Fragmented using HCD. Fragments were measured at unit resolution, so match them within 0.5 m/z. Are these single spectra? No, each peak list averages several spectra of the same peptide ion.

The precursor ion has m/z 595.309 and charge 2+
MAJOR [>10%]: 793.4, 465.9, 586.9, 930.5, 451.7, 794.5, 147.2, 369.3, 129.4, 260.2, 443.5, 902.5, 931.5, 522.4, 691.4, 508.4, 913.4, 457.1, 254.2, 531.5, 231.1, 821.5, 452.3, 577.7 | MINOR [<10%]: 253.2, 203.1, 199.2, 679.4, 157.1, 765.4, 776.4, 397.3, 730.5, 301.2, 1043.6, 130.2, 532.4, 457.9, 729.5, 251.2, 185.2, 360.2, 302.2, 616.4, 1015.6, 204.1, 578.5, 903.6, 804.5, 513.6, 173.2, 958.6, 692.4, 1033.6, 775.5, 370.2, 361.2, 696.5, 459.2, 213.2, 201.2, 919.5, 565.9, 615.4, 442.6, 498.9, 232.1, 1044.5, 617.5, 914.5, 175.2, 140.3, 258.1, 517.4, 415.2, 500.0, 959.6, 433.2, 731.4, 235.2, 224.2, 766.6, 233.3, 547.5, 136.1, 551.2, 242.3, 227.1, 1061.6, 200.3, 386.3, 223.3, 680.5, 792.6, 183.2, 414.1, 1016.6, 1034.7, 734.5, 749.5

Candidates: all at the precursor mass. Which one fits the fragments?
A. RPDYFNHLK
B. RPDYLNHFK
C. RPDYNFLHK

(A)
Series b and y, matched ions: 15 for A, 9 for B and 11 for C.

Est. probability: 99%
Fragment ions:
mz,ion
147.2,y1
260.2,y2
397.3,y3
821.5,y6
1033.6,y8
254.2,b2
369.3,b3
679.4,b5
793.4,b6
930.5,b7
465.9,b7(2+)
1043.6,b8
522.4,b8(2+)
130.2,y1-17
242.3,y2-18
919.5,y7-17
508.4,y8-18(2+)
775.5,b6-18
776.4,b6-17
913.4,b7-17
765.4,a6
902.5,a7
136.1,immonium Y
370.2,b3 M+1
680.5,b5 M+1
794.5,b6 M+1
914.5,b7-17 M+1
931.5,b7 M+1
1034.7,y8 M+1
1044.5,b8 M+1